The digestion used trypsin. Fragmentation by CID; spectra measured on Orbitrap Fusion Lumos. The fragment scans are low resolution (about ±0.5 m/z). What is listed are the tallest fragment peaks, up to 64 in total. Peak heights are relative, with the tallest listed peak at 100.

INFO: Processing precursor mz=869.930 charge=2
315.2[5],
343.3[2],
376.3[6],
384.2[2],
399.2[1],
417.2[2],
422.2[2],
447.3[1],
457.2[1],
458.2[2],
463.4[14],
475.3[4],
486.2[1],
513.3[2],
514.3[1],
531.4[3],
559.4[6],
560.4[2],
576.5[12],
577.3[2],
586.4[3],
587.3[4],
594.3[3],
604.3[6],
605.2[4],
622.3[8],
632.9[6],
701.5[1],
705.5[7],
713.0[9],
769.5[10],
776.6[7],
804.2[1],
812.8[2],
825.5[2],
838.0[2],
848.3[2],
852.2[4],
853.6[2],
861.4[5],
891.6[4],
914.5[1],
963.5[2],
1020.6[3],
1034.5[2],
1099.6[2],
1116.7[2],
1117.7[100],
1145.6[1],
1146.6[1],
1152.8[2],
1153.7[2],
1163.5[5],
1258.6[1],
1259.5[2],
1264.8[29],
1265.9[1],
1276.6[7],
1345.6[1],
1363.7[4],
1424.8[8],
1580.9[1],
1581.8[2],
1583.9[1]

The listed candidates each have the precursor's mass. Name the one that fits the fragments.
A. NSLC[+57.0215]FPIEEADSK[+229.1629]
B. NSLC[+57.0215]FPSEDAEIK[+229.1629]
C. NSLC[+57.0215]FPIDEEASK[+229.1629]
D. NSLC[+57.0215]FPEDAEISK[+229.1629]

(D)
b and y ions matched to peaks: 16 for A, 15 for B, 16 for C and 24 for D.

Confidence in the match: 99%
Labelled peaks: 1117.7 = y8 | 1264.8 = y9 | 463.4 = y2 | 576.5 = y3 | 769.5 = y11++ | 713.0 = y10++ | 1424.8 = y10 | 622.3 = b5 | 705.5 = y4 | 1276.6 = b11 | 776.6 = y5 | 604.3 = b5-H2O | 376.3 = y1 | 632.9 = y9++ | 1163.5 = b10 | 315.2 = b3 | 891.6 = y6 | 475.3 = b4 | 1363.7 = b12 | 594.3 = a5 | 1020.6 = y7 | 963.5 = b8 | 1034.5 = b9 | 1259.5 = b11-NH3 | 577.3 = y3 M+1 | 1265.9 = y9 M+1